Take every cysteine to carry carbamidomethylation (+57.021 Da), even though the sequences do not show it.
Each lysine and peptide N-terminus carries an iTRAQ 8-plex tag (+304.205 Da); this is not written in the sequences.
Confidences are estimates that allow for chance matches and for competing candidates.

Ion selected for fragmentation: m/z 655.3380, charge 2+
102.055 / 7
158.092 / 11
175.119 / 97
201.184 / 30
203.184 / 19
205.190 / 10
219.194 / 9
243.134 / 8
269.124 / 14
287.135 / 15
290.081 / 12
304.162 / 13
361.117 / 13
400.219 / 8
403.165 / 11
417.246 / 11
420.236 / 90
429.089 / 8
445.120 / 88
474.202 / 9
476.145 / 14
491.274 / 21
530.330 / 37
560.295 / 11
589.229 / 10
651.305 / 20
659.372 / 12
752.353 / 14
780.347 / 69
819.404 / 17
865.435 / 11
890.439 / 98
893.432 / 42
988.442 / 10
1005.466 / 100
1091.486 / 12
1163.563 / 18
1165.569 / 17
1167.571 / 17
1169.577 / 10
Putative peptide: DACELIER (confidence 99%)
Chemical formula: C47[13C]7H92N15[15N]O19S | Calculated monoisotopic mass: 1308.6651 Da | Bonds covered: 7 of 7 | Observed mass: 1308.661 Da | Order not shown by the fragments: none
Explained peaks:
| m/z | ion |
|---|---|
| 102.055 | Imm-E |
| 158.092 | y1-NH3 |
| 175.119 | y1 |
| 243.134 | int(EL) |
| 287.135 | y2-NH3 |
| 290.081 | int(CE) |
| 304.162 | y2 |
| 361.117 | int(ACE) |
| 400.219 | y3-NH3 |
| 403.165 | int(CEL) |
| 417.246 | y3 |
| 420.236 | b1 |
| 474.202 | int(ACEL) |
| 491.274 | b2 |
| 530.330 | y4 |
| 651.305 | b3 |
| 659.372 | y5 |
| 752.353 | a4 |
| 780.347 | b4 |
| 819.404 | y6 |
| 865.435 | a5 |
| 890.439 | y7 |
| 893.432 | b5 |

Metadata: The sample derives from Rattus rattus. Conditions of this sample: material: INS-1E insulinoma cells; strain: INS-1E. Digestion: trypsin. Instrument used: LTQ Orbitrap Velos. Fragmentation used: HCD.